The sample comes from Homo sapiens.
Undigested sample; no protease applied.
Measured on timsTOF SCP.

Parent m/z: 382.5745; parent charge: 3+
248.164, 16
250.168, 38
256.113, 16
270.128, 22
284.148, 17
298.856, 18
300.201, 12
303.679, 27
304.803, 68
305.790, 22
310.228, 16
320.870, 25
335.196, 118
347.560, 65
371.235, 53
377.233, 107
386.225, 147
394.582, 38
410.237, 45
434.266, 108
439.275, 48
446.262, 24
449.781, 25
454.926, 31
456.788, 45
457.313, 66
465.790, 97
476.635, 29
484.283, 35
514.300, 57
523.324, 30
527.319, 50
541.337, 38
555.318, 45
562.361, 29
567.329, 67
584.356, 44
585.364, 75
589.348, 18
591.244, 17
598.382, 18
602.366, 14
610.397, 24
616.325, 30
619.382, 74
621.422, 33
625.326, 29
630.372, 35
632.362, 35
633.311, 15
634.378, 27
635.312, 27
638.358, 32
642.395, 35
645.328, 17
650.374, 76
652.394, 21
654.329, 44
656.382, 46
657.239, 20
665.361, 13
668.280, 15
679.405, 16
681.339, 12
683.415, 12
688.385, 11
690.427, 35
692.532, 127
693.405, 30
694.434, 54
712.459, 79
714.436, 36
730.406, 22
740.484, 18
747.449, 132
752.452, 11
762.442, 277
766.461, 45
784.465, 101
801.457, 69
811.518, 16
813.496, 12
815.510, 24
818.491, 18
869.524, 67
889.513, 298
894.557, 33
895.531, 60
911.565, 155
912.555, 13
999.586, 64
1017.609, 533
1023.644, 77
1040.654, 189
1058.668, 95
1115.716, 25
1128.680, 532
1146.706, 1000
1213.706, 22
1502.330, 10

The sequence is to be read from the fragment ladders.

The precursor's neutral mass is 1144.702 Da, given m/z 382.5745 and charge 3+.

y series | from C-terminus | start H2O + H+ (19.018):
y? 335.196: +316.178 = a stretch of undetermined residues
y? 434.266: +99.070 = V
y? 562.361: +128.095 = K
y? 619.382: +57.021 = G
y? 690.427: +71.045 = A
y? 747.449: +57.022 = G
y? 818.491: +71.042 = A
y? 889.513: +71.022 = A
y? 1017.609: +128.096 = K
From: last y ion; to: whole peptide (MH+); difference: 128.10 = K

Beginning at a proton (1.007), read the b ions from the N-terminus:
b? 584.356: +583.349 = a stretch of undetermined residues
b? 712.459: +128.103 = K
b? 811.518: +99.059 = V
b? 912.555: +101.037 = T
b? 1040.654: +128.099 = K
End of the b ladder to MH+ - H2O: 87.04 = S

The peptide assignment is KKAAGAGKVTKS, for which the calculated mass is 1144.693 Da.

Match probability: 0.99
Assigned peaks:
310.228: b3-18
335.196: y3
434.266: y4
439.275: b5-17
456.788: b10^2
457.313: internal KVTK
562.361: y5
567.329: b7-17
584.356: b7
602.366: y6-17
619.382: y6
690.427: y7
694.434: b8-18
712.459: b8
730.406: y8-17
747.449: y8
801.457: y9-17
811.518: b9
818.491: y9
889.513: y10
894.557: b10-18
895.531: b10-17
912.555: b10
999.586: y11-18
1017.609: y11
1023.644: b11-17
1040.654: b11